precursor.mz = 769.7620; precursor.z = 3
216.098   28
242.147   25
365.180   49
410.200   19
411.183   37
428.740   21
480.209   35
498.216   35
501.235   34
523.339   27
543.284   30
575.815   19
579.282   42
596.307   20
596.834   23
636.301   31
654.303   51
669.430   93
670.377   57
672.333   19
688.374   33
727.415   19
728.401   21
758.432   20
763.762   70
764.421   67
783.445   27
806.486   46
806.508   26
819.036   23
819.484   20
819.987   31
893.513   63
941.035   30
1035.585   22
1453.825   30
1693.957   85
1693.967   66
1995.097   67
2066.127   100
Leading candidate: QIADSVGAILFADISHPAGLIAK [0.90]
Modified residues: none | Formula: C105H171N27O31 | Error: +0.3 ppm | Intensity explained: 51% | Backbone bonds with an ion: 9 of 22 | Organism: Flavobacterium johnsoniae | Measured neutral mass: 2306.264 Da
Interpreted peaks:
216.098   28 ?
242.147   25 b2
365.180   49 ?
410.200   19 b4-18
411.183   37 b4-17
428.740   21 ?
480.209   35 ?
498.216   35 b5-17
501.235   34 ?
523.339   27 ?
543.284   30 ?
575.815   19 ?
579.282   42 ?
596.307   20 b6-18
596.834   23 y12(2+)
636.301   31 ?
654.303   51 b7-17
669.430   93 y7
670.377   57 y13(2+)
672.333   19 ?
688.374   33 ?
727.415   19 ?
728.401   21 ?
758.432   20 ?
763.762   70 precursor-18(3+)
764.421   67 ?
783.445   27 y15(2+)
806.486   46 y8
806.508   26 ?
819.036   23 ?
819.484   20 ?
819.987   31 ?
893.513   63 y9
941.035   30 ?
1035.585   22 ?
1453.825   30 ?
1693.957   85 ?
1693.967   66 y17
1995.097   67 y20
2066.127   100 y21

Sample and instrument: The biological material was derived from Flavobacterium johnsoniae. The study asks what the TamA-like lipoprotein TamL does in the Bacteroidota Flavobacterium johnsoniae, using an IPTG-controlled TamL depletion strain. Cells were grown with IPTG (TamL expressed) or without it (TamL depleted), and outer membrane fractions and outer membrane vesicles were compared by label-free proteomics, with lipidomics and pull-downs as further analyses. Experimental condition: medium: CYE medium. The peptides result from digestion with trypsin. Data were collected on timsTOF Pro.